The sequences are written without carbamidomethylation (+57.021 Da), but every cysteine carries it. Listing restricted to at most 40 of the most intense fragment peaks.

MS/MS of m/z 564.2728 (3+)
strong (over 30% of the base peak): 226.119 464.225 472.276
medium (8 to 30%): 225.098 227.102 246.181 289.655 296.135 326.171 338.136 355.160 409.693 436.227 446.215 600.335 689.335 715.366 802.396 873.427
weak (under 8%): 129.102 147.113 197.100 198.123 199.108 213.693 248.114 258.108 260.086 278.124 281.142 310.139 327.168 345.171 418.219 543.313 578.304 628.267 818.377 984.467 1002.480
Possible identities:
#1 HSAPAPQEASN(deam)GAPEVK (99%)
Formula: C71H111N21O27 | Calculated monoisotopic mass: 1689.7958 Da | Precursor error: +0.4 ppm | Matched intensity: 93% | From protein: Coronin (DPMN_178952, A0A9D4EDQ1) | Measured neutral mass: 1689.797 Da | Residues the ladder does not order: H1-S2, P14-E15
Fragment matches:
m/z 464.225: b5
m/z 472.276: y4
m/z 226.119: int. PQ
m/z 355.160: int. PQE
m/z 600.335: y6
m/z 802.396: y8
m/z 225.098: b2
m/z 227.102: int. PE
m/z 446.215: b5-18
m/z 246.181: y2
m/z 326.171: int. PEV
m/z 296.135: b3
m/z 715.366: y7
m/z 689.335: b7
m/z 873.427: y9
m/z 409.693: b8^2
m/z 436.227: a5
m/z 1002.480: y10
m/z 818.377: b8
m/z 281.142: b6^2
m/z 327.168: int. SAPA
m/z 147.113: y1
m/z 129.102: y1-18
m/z 345.171: b7^2
m/z 198.123: int. PQ-28
m/z 258.108: int. QE
m/z 984.467: y10-18
m/z 543.313: y5
m/z 199.108: int. PE-28
m/z 260.086: int. SN(deam)G
m/z 197.100: b4^2
m/z 278.124: b3-18

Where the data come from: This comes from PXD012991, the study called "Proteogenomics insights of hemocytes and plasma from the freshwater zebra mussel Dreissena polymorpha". Species: Dreissena polymorpha. The protease here was trypsin. The spectra were recorded on Q Exactive.